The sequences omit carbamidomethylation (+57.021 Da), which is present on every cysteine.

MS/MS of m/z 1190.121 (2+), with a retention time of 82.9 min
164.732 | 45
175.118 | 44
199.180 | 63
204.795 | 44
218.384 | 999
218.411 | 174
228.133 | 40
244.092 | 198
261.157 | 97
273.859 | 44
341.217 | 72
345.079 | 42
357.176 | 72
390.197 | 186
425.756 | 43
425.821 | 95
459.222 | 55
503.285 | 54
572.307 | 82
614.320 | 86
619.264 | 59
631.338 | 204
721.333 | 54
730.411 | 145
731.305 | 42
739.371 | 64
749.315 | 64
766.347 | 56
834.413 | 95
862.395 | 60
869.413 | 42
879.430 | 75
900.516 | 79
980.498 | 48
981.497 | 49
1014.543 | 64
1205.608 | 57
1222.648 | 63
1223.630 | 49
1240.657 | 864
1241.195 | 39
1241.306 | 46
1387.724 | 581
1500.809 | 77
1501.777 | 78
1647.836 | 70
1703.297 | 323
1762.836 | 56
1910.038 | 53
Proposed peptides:
1. ILNEFDFIFPENGLVQIEGGK (confidence 0.99)
Mods: none
Monoisotopic mass: 2378.2158 Da
Backbone bonds with an ion: 12 of 20
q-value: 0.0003
Protein match: Phosphomannomutase (Pmm2, Q9VTZ6)
Taxon: Drosophila melanogaster
Neutral mass: 2378.227 Da
Residues whose order the peaks leave open: I1-N3, E4-F7, G13-L14, G19-K21
Ions assigned:
mz,ion
1240.657,y12
1387.724,y13
631.338,y6
244.092,int. NE
390.197,y4
730.411,y7
261.157,y3
614.320,y6-NH3
572.307,y11++
900.516,y9
1500.809,y14
879.430,b7
341.217,b3
357.176,int. LNE
1014.543,y10
1222.648,y12-H2O
199.180,a2
862.395,b7-NH3
503.285,y5
1223.630,y12-NH3
228.133,int. LN

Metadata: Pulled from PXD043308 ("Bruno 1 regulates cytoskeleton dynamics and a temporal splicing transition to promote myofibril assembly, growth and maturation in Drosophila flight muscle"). Sample organism: Drosophila melanogaster. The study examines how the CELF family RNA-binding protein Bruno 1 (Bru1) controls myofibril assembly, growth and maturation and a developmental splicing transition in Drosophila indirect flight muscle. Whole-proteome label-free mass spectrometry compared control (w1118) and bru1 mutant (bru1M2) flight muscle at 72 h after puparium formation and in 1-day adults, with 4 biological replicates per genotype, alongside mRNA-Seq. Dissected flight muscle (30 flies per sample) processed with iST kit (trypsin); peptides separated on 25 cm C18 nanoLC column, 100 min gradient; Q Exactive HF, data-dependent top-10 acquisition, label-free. Sample conditions: material: flight muscle. Proteins were cut into peptides with trypsin. The measurements used Q Exactive HF as the mass spectrometer and HCD for fragmentation.